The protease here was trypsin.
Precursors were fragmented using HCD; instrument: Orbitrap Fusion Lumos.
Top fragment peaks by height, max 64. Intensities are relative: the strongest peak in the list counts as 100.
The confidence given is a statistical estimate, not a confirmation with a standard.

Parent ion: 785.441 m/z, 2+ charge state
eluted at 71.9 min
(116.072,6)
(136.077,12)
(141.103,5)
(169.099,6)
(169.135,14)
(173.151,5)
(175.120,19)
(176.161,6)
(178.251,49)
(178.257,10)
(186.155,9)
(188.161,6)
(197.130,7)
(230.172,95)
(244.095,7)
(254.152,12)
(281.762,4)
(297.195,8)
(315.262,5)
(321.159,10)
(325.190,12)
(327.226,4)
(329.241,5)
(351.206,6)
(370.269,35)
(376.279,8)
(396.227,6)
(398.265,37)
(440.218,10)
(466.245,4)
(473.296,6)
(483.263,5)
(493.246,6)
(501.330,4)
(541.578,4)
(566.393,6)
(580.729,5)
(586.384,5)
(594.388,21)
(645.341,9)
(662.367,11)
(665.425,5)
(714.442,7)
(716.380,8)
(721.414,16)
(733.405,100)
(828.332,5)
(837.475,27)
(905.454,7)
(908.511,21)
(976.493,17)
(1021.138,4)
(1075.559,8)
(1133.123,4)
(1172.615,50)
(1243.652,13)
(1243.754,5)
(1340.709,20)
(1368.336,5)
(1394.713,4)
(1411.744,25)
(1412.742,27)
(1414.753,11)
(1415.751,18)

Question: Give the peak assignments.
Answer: 175.120: y1; 466.245: y4; 662.367: y6; 733.405: y7; 905.454: y9; 976.493: y10; 1075.559: y11; 1172.615: y12; 1243.652: y13; 327.226: b1; 398.265: b2; 594.388: b4; 665.425: b5; 837.475: b7; 908.511: b8; 321.159: y2-NH3; 645.341: y6-NH3; 716.380: y7-NH3; 370.269: a2; 566.393: a4; 141.103: AP-CO internal; 169.099: AP internal; 169.135: PV-CO internal; 197.130: PV internal; 244.095: AGD internal; 254.152: PVG internal; 325.190: PVAG internal; 440.218: PVAGD internal; 136.077: imm. Y; 230.172: cleaved tag

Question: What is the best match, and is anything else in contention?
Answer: [TMT6plex]-PAPVAGDAPVGAYR (prob. 99%)

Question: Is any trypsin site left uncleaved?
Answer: No.

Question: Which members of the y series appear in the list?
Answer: y1, y4, y6, y7, y9, y10, y11, y12 and y13.